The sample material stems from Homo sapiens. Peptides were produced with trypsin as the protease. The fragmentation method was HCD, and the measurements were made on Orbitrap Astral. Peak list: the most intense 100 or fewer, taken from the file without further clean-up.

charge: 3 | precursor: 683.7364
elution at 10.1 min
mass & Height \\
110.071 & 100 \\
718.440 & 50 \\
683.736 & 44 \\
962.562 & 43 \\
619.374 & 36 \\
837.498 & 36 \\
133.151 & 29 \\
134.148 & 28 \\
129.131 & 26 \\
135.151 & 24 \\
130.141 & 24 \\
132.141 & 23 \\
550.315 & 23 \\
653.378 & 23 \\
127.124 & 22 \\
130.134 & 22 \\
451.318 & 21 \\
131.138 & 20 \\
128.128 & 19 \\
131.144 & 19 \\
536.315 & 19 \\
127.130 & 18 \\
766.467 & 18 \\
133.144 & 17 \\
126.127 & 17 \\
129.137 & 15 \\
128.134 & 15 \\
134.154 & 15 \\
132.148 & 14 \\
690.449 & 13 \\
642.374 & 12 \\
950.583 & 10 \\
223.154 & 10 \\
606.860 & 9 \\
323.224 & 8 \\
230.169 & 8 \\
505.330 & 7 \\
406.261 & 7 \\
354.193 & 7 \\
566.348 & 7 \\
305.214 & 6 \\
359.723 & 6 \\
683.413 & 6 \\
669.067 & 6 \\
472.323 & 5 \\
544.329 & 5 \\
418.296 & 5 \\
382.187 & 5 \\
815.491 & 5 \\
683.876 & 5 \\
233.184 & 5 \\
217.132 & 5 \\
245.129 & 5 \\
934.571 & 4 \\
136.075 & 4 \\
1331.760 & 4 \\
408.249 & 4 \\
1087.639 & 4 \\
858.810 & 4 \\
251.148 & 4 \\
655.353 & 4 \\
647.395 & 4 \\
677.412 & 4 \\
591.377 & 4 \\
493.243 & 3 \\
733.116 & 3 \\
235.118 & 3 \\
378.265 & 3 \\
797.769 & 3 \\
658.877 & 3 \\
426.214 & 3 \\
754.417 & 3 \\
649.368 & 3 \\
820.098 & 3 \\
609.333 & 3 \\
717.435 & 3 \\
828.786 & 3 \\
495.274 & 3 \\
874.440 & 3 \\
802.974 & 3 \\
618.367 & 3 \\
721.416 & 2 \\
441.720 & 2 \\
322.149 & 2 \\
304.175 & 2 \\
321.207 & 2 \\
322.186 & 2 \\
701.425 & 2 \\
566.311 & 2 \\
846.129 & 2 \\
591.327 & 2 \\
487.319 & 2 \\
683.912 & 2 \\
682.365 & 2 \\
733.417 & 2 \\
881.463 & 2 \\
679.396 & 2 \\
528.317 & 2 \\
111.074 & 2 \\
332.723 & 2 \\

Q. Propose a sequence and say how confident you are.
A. (+304.21)-TVNVPFHLALSDK(+304.21) (prob. 99%)

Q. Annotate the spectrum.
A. 451.32: y1; 566.35: y2; 653.38: y3; 766.47: y4; 837.50: y5; 950.58: y6; 1087.64: y7; 544.33: y7(2+); 1331.76: y9; 406.26: b1; 505.33: b2; 619.37: b3; 718.44: b4; 815.49: b5; 962.56: b6; 550.32: b7(2+); 606.86: b8(2+); 642.37: b9(2+); 487.32: b2-18; 733.42: b11-18(2+); 378.27: a1; 591.38: a3; 690.45: a4; 934.57: a6; 683.74: precursor(3+); 217.13: internal PF-28; 223.15: internal HL-28; 245.13: internal PF; 251.15: internal HL; 322.19: internal HLA; 382.19: internal PFH; 495.27: internal PFHL; 566.31: internal PFHLA; 679.40: internal PFHLAL; 110.07: imm(H); 305.21: whole tag; 126.13: reporter; 127.12: reporter; 127.13: reporter; 128.13: reporter; 128.13: reporter; 129.13: reporter; 129.14: reporter; 130.13: reporter; 130.14: reporter; 131.14: reporter; 131.14: reporter; 132.14: reporter; 132.15: reporter; 133.14: reporter; 133.15: reporter; 134.15: reporter; 134.15: reporter; 135.15: reporter; 111.07: imm(H) M+1

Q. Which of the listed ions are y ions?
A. y1, y2, y3, y4, y5, y6, y7 and y9.